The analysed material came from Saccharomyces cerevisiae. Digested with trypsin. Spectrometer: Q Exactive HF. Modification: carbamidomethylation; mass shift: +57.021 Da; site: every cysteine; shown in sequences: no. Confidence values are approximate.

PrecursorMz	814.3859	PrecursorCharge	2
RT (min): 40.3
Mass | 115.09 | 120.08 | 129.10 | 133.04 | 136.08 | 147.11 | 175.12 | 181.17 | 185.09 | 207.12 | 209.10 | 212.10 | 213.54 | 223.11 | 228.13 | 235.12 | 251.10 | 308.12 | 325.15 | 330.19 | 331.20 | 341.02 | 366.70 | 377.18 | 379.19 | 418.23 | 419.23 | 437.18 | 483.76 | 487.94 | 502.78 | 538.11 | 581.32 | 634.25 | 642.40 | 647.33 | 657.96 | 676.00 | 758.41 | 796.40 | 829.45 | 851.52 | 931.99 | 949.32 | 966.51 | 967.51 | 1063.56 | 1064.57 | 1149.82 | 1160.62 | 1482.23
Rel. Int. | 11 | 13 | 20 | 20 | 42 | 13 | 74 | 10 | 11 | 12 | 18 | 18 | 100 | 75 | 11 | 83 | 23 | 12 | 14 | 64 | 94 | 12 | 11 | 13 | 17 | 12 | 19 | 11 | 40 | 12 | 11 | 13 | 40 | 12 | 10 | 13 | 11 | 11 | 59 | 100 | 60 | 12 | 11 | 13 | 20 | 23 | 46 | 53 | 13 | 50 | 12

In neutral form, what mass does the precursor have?
1626.757 Da, which is the difference m/z − 1.00728 multiplied by 2.

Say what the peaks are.
* 133.04 = imm(C(cam))
* 136.08 = imm(Y)
* 175.12 = y1
* 223.11 = a2
* 228.13 = internal-GGI
* 251.10 = b2
* 308.12 = b3
* 483.76 = y10++
* 758.41 = y8
* 829.45 = y9
* 966.51 = y10
* 967.51 = y10 isotope
* 1063.56 = y11
* 1064.57 = y11 isotope
* 1160.62 = y12

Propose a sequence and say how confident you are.
SYGCPPHAGGGIGLER [almost certain, 99%]

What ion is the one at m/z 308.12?
That peak, m/z 308.12, is b3: the first 3 residues (SYG), charge 1+.

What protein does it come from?
Aspartate--tRNA ligase, cytoplasmic (DPS1, P04802), residues 516 to 531.